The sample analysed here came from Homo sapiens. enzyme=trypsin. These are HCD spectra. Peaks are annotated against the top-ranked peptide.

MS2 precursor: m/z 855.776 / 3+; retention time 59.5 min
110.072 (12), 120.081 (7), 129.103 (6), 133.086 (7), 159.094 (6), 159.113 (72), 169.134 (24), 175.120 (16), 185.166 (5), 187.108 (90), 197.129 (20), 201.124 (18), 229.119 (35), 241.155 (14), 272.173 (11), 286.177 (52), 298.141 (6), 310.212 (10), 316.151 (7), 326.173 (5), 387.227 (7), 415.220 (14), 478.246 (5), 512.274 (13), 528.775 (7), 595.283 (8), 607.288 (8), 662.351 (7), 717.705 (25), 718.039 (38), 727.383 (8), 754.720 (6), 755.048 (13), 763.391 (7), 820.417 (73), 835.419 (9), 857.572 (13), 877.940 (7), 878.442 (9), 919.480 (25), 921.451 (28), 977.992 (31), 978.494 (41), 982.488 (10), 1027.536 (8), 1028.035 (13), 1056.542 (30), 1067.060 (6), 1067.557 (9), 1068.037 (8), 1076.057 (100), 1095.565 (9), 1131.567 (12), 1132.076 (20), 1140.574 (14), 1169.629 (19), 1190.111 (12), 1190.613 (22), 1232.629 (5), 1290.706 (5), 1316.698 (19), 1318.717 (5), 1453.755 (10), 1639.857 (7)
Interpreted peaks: 175.120 is y1+, 662.351 is y5+, 763.391 is y6+, 820.417 is y7+, 919.480 is y8+, 1056.542 is y9+, 528.775 is y9++, 1169.629 is y10+, 1316.698 is y11+, 1453.755 is y12+, 727.383 is y12++, 877.940 is y14++, 921.451 is y15++, 977.992 is y16++, 1027.536 is y17++, 1076.057 is y18++, 1140.574 is y19++, 1190.111 is y20++, 187.108 is b2+, 286.177 is b3+, 415.220 is b4+, 512.274 is b5+, 1067.060 is y18-H2O++, 1131.567 is y19-H2O++, 159.113 is a2+, 387.227 is a4+, 169.134 is internal PV-CO, 197.129 is internal PV, 201.124 is internal LS, 229.119 is internal VE, 298.141 is internal LSD-H2O, 310.212 is internal PVL, 316.151 is internal LSD, 326.173 is internal VEP, 110.072 is Imm-H, 120.081 is Imm-F, 159.094 is Imm-W, 878.442 is y14++ M+1, 978.494 is y16++ M+1, 1028.035 is y17++ M+1, 1067.557 is y18-H2O++ M+1, 1132.076 is y19-H2O++ M+1, 1190.613 is y20++ M+1
Sequence: SVVEPVLSDWHFLHVGTMAWVR, probability 0.99
Molecular formula: C120H177N31O30S | Matched intensity: 81% | Protein match: tRNA wybutosine-synthesizing protein 4 (LCMT2, O60294) | Location: 502-523